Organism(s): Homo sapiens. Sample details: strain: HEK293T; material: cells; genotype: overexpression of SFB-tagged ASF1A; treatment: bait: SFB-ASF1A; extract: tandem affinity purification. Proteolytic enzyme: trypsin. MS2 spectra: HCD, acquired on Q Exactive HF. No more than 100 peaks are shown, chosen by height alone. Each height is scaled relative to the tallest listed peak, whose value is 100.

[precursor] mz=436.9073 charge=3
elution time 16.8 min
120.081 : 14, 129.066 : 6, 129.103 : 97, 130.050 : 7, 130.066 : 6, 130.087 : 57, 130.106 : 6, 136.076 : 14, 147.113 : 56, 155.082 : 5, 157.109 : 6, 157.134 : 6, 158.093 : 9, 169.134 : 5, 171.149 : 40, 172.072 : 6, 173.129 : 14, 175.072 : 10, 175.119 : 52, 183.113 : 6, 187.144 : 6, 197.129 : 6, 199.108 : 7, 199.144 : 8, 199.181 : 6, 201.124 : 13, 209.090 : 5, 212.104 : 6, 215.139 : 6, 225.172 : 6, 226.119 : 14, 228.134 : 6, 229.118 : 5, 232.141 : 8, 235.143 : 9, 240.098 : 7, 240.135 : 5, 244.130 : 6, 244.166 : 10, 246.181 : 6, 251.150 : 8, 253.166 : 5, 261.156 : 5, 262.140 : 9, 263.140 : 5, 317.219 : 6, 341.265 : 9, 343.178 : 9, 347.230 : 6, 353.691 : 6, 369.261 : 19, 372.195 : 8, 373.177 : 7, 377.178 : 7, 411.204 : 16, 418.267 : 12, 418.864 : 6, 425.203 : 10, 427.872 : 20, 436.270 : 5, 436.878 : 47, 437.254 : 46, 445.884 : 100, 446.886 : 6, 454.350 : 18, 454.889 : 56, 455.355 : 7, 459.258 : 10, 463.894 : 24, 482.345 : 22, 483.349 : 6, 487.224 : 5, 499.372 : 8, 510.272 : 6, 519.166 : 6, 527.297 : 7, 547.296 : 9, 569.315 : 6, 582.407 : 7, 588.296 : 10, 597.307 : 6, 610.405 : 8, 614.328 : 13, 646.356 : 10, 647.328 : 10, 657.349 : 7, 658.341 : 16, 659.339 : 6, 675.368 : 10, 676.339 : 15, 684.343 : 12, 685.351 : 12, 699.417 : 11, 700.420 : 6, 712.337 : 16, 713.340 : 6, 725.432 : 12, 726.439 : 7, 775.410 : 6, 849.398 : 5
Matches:
  QKFQAMDISLK (prob. 90%)
Modified residues: none
Elemental formula: C58H97N15O17S
Calculated monoisotopic mass: 1307.6908 Da
Intensity explained: 19%
Bond coverage: 4 of 10
Protein: Cell division control protein 45 homolog (CDC45, O75419)
Residues: 327-337
Species: Homo sapiens
Precursor neutral mass: 1307.700 Da
Residues the ladder does not order: Q1-A5, M6-D7, S9-L10
Identified fragments: 120.081 imm F | 129.103 y(1)-H2O | 130.087 y(1)-NH3 | 147.113 y(1) | 240.135 b(2)-NH3 | 347.230 y(3) | 353.691 y(6)^2 | 425.203 b(7)^2 | 849.398 b(7)